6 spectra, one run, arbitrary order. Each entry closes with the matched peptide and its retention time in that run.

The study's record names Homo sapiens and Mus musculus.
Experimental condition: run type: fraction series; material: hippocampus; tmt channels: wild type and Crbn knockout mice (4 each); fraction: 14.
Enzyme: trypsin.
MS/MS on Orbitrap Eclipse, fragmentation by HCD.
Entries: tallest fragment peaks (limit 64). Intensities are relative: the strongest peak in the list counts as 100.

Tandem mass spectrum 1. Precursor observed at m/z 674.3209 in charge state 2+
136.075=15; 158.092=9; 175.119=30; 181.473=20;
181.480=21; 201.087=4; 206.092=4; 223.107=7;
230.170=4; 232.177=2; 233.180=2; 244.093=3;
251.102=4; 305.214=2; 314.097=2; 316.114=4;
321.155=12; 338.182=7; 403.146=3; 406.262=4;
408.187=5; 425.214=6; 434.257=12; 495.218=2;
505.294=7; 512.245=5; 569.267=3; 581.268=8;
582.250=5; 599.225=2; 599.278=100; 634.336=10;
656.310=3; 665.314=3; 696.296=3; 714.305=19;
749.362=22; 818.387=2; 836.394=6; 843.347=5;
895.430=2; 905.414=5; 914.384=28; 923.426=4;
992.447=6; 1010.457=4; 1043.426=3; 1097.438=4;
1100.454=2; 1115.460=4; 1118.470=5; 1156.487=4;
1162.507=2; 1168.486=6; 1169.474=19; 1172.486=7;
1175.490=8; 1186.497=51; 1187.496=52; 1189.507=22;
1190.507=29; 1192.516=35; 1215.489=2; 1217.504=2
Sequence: [TMTpro]-EAQ[Deamidated]DSSSYR (99%)
Assigned peaks: 175.119 (y1), 338.182 (y2), 425.214 (y3), 512.245 (y4), 599.278 (y5), 714.305 (y6), 843.347 (y7), 914.384 (y8), 434.257 (b1), 505.294 (b2), 634.336 (b3), 749.362 (b4), 836.394 (b5), 923.426 (b6), 1010.457 (b7), 158.092 (y1-NH3), 321.155 (y2-NH3), 408.187 (y3-NH3), 495.218 (y4-NH3), 581.268 (y5-H2O), 582.250 (y5-NH3), 696.296 (y6-H2O), 818.387 (b5-H2O), 905.414 (b6-H2O), 992.447 (b7-H2O), 1156.487 (b8-NH3), 406.262 (a1), 895.430 (a6), 665.314 (precursor-H2O++), 201.087 (internal AQ[Deamidated]), 223.107 (internal SY-CO), 251.102 (internal SY), 316.114 (internal AQ[Deamidated]D), 403.146 (internal AQ[Deamidated]DS), 136.075 (Imm-Y), 305.214 (cleaved tag)
RT (min): 41.7

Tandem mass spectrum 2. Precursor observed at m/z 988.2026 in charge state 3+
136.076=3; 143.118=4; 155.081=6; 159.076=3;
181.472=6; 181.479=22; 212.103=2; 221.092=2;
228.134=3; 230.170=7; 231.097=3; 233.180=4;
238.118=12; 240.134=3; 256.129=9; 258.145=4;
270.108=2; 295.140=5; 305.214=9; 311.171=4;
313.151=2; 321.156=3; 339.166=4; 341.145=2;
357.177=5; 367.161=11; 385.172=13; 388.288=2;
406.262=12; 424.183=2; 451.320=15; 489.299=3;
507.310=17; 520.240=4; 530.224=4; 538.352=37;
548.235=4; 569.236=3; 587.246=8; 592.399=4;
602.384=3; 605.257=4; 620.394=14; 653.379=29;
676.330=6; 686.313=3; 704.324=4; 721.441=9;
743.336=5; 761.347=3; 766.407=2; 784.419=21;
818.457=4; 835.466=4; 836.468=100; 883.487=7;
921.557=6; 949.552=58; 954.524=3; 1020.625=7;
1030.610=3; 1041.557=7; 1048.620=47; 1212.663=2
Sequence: [TMTpro]-TTLTDLVPGTEYGVGISAVMN[Deamidated]SK[TMTpro] (99%)
Assigned peaks: 451.320 (y1), 538.352 (y2), 653.379 (y3), 784.419 (y4), 883.487 (y5), 954.524 (y6), 1041.557 (y7), 406.262 (b1), 507.310 (b2), 620.394 (b3), 721.441 (b4), 836.468 (b5), 949.552 (b6), 1048.620 (b7), 766.407 (y4-H2O), 489.299 (b2-H2O), 602.384 (b3-H2O), 818.457 (b5-H2O), 1030.610 (b7-H2O), 592.399 (a3), 921.557 (a6), 1020.625 (a7), 155.081 (internal PG), 159.076 (internal GT), 221.092 (internal YG), 231.097 (internal TE), 238.118 (internal PGT-H2O), 240.134 (internal GIS-H2O), 256.129 (internal PGT), 258.145 (internal GIS), 385.172 (internal PGTE), 548.235 (internal PGTEY), 605.257 (internal PGTEYG), 136.076 (Imm-Y), 305.214 (cleaved tag)
RT (min): 147.0

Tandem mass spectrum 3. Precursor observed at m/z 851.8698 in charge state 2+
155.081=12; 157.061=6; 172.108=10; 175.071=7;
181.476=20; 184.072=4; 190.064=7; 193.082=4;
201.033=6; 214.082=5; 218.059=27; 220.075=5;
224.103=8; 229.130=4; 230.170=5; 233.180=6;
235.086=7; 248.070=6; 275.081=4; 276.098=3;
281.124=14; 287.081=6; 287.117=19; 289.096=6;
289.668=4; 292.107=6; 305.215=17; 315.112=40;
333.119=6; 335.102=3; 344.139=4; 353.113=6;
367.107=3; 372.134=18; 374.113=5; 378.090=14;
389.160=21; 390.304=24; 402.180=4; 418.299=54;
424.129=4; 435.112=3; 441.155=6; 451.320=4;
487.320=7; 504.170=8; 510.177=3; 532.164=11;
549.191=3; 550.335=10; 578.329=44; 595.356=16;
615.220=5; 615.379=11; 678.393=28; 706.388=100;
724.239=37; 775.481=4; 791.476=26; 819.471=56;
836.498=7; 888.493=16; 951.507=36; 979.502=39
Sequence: [TMTpro]-LC[Carbamidomethyl]QLC[Carbamidomethyl]PGC[Carbamidomethyl]GC[Carbamidomethyl]SS (99%)
Assigned peaks: 193.082 (y2), 353.113 (y3), 724.239 (y7), 418.299 (b1), 578.329 (b2), 706.388 (b3), 819.471 (b4), 979.502 (b5), 175.071 (y2-H2O), 335.102 (y3-H2O), 390.304 (a1), 550.335 (a2), 678.393 (a3), 791.476 (a4), 951.507 (a5), 155.081 (internal PG), 190.064 (internal GC[Carbamidomethyl]-CO), 218.059 (internal GC[Carbamidomethyl]), 220.075 (internal C[Carbamidomethyl]S-CO), 248.070 (internal C[Carbamidomethyl]S), 275.081 (internal GC[Carbamidomethyl]G), 289.096 (internal C[Carbamidomethyl]Q), 315.112 (internal C[Carbamidomethyl]PG), 372.134 (internal PGC[Carbamidomethyl]G), 378.090 (internal C[Carbamidomethyl]GC[Carbamidomethyl]), 402.180 (internal C[Carbamidomethyl]QL), 435.112 (internal GC[Carbamidomethyl]GC[Carbamidomethyl]), 532.164 (internal PGC[Carbamidomethyl]GC[Carbamidomethyl]), 305.215 (cleaved tag)
RT (min): 87.3

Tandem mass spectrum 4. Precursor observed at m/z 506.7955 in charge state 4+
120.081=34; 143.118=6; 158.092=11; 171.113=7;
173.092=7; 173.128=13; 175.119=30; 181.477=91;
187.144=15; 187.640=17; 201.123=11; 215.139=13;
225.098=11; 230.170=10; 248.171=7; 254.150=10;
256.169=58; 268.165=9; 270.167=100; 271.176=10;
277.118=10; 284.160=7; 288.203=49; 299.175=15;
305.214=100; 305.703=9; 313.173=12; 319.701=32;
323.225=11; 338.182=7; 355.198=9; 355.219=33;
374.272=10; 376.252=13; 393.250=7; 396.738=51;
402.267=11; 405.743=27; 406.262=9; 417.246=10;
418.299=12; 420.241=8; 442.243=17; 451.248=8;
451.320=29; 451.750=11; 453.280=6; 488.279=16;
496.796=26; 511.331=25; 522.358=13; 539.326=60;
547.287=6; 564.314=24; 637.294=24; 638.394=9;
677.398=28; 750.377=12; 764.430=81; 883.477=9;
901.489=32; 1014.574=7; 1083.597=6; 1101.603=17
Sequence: [TMTpro]-PHVATLSLHSLFELR (99%)
Assigned peaks: 175.119 (y1), 288.203 (y2), 417.246 (y3), 564.314 (y4), 677.398 (y5), 764.430 (y6), 901.489 (y7), 451.248 (y7++), 1014.574 (y8), 1101.603 (y9), 402.267 (b1), 539.326 (b2), 270.167 (b2++), 638.394 (b3), 319.701 (b3++), 355.219 (b4++), 405.743 (b5++), 158.092 (y1-NH3), 271.176 (y2-NH3), 547.287 (y4-NH3), 883.477 (y7-H2O), 442.243 (y7-H2O++), 1083.597 (y9-H2O), 396.738 (b5-H2O++), 453.280 (b6-H2O++), 496.796 (b7-H2O++), 374.272 (a1), 511.331 (a2), 143.118 (internal VA-CO), 171.113 (internal VA), 173.092 (internal AT), 173.128 (internal LS-CO), 187.144 (internal TL-CO), 201.123 (internal LS), 215.139 (internal TL), 225.098 (internal HS), 277.118 (internal FE), 338.182 (internal SLH), 120.081 (Imm-F), 305.214 (cleaved tag)
RT (min): 149.5

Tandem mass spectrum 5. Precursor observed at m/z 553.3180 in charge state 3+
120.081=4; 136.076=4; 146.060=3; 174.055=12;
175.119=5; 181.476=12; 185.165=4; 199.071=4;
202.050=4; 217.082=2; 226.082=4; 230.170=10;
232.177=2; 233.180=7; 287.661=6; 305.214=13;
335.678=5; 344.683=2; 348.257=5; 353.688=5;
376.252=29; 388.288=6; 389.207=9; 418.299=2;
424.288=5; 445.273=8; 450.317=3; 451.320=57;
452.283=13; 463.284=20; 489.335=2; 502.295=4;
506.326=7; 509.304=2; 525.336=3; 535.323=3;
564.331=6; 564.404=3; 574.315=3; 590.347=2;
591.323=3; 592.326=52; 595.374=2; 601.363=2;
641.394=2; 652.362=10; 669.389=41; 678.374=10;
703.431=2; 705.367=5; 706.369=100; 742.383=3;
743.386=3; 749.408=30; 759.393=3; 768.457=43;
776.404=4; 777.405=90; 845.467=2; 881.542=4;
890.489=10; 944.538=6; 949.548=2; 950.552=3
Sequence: [TMTpro]-ASENAIVW[Dioxidation]K[TMTpro] (90%)
Assigned peaks: 451.320 (y1), 669.389 (y2), 768.457 (y3), 881.542 (y4), 376.252 (b1), 463.284 (b2), 592.326 (b3), 706.369 (b4), 777.405 (b5), 890.489 (b6), 652.362 (y2-NH3), 445.273 (b2-H2O), 574.315 (b3-H2O), 759.393 (b5-H2O), 348.257 (a1), 564.331 (a3), 678.374 (a4), 749.408 (a5), 199.071 (internal SE-H2O), 217.082 (internal SE), 305.214 (cleaved tag)
RT (min): 97.6

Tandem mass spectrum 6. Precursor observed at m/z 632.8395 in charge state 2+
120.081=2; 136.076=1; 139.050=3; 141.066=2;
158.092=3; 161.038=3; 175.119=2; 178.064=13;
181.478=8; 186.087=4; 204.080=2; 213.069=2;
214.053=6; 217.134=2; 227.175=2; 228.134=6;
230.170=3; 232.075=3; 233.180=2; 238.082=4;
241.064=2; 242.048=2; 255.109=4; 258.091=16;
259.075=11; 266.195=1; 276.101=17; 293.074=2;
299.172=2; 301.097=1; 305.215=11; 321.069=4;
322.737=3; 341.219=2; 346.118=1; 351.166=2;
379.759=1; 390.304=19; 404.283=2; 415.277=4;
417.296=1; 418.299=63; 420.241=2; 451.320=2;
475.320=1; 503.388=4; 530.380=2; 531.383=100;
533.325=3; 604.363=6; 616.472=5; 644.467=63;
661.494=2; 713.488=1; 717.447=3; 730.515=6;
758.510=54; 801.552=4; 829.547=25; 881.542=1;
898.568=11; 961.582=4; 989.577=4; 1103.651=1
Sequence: [TMTpro]-ILLNAC[Carbamidomethyl]C[Carbamidomethyl]P (99%)
Assigned peaks: 276.101 (y2), 418.299 (b1), 531.383 (b2), 644.467 (b3), 758.510 (b4), 829.547 (b5), 989.577 (b6), 258.091 (y2-H2O), 390.304 (a1), 503.388 (a2), 616.472 (a3), 730.515 (a4), 801.552 (a5), 961.582 (a6), 158.092 (internal NA-CO), 186.087 (internal NA), 204.080 (internal AC[Carbamidomethyl]-CO), 227.175 (internal LL), 228.134 (internal LN), 232.075 (internal AC[Carbamidomethyl]), 293.074 (internal C[Carbamidomethyl]C[Carbamidomethyl]-CO), 299.172 (internal LNA), 321.069 (internal C[Carbamidomethyl]C[Carbamidomethyl]), 341.219 (internal LLN), 346.118 (internal NAC[Carbamidomethyl]), 305.215 (cleaved tag)
RT (min): 108.0